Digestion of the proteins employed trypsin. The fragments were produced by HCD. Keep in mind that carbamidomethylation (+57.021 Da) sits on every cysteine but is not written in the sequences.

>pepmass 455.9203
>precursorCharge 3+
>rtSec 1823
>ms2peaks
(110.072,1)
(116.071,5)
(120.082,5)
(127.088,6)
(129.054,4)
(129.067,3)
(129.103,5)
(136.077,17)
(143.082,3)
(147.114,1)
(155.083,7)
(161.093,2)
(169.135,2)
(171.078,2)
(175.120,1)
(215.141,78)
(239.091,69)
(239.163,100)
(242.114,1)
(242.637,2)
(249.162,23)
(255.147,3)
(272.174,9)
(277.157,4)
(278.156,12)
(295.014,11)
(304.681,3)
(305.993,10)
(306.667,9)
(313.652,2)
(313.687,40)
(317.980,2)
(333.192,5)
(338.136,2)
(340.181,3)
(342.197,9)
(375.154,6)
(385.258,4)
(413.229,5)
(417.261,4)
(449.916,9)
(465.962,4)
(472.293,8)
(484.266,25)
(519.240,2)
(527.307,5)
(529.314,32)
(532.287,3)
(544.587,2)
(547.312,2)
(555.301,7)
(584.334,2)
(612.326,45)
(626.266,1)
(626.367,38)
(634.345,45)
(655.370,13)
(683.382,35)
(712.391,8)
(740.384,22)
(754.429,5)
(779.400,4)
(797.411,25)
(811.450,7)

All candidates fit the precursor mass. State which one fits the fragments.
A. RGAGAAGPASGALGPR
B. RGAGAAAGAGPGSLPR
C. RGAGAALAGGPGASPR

B fits best.

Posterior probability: 99%
Assigned peaks: {"127.09": "internal GP-CO", "129.07": "internal GA", "143.08": "internal AA", "155.08": "internal GP", "175.12": "y1", "242.11": "internal PGS", "242.64": "b6(2+)", "255.15": "y2-NH3", "272.17": "y2", "278.16": "b7(2+)", "304.68": "y6-H2O(2+)", "306.67": "b8(2+)", "313.69": "y6(2+)", "333.19": "y7-H2O(2+)", "342.20": "y7(2+)", "385.26": "y3", "413.23": "b5", "449.92": "prec-H2O(3+)", "472.29": "y4", "484.27": "b6", "527.31": "a7", "529.31": "y5", "532.29": "y13-H2O(2+)", "555.30": "b7", "584.33": "a8", "612.33": "b8", "626.37": "y6", "683.38": "y7", "712.39": "a10", "740.38": "b10", "754.43": "y8", "811.45": "y9"}